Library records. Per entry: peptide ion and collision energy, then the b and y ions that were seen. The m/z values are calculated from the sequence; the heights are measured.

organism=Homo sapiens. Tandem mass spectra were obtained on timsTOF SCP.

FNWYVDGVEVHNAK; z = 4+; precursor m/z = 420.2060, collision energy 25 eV
262.1186 8 b2
332.1928 100 y3
448.1979 73 b3
469.2518 62 y4
568.3202 65 y5
611.2612 41 b4
697.3628 53 y6
968.4796 16 y9

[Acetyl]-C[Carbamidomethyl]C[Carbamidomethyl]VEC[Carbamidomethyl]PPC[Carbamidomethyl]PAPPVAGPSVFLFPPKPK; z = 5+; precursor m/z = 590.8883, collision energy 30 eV
283.6867 66 y5++
372.2605 32 y3
469.3133 53 y4
487.2971 100 y8++
566.3661 87 y5
628.8737 64 y11++
713.4344 72 y6
826.5186 72 y7
1072.6554 49 y9

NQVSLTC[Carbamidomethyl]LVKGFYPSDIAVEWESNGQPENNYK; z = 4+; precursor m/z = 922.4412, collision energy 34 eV
243.1088 21 b2
424.2191 10 y3
429.2092 59 b4
538.2620 39 y4
733.3207 98 y12++
764.3574 63 y6
949.4374 35 y8
1015.5241 57 b9
1111.5618 100 b20++
1269.1227 83 b22++